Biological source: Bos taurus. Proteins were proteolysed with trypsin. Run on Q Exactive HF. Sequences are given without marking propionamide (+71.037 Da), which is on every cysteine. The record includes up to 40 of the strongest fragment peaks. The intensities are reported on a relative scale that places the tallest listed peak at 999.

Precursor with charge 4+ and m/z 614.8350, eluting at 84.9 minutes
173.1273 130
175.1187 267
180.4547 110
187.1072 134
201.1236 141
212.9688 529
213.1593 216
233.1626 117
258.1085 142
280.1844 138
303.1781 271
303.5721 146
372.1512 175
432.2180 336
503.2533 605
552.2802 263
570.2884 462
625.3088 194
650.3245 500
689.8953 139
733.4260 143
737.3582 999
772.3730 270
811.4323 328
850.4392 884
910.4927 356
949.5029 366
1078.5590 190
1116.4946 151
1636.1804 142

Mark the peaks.
y1 175.1187, y2 303.1781, y3 432.2180, y4 503.2533, y5 650.3245, y6 737.3582, y7 850.4392, y8 949.5029, y9 1078.5590, b7 570.2884, b9 811.4323, b10 910.4927, b7-H2O 552.2802, int(LS-CO) 173.1273, int(LS) 201.1236, int(VL) 213.1593, int(QE) 258.1085, int(NQE) 372.1512

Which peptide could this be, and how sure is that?
LGDGAGVLQVLLNQEVLSFAEQR (0.99)